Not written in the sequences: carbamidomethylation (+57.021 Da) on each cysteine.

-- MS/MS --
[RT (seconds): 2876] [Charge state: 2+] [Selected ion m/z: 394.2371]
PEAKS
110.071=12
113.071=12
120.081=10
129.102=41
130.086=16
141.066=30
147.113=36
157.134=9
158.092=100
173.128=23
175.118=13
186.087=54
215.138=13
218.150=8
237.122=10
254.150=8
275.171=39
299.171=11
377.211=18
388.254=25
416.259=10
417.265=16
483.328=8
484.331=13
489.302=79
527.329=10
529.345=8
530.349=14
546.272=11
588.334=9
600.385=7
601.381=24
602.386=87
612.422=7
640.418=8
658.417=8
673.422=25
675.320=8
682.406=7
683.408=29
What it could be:
- NALTLGAK (0.99)
Modified residues: none; Chemical formula: C34H62N10O11; Calculated mass: 786.4600 Da; Precursor error: -0.4 ppm; Cleavages seen: 7 of 7; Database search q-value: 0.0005; Precursor neutral mass: 786.460 Da
Fragment assignments:
  147.113 y1
  218.150 y2
  275.171 y3
  388.254 y4
  489.302 y5
  602.386 y6
  673.422 y7
  186.087 b2
  299.171 b3
  129.102 y1-H2O
  130.086 y1-NH3
  158.092 a2
  215.138 int(LT)

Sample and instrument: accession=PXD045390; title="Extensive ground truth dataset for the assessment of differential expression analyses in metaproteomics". Peptides were generated by digestion with trypsin. Precursors were fragmented using HCD; instrument: Orbitrap Exploris 480.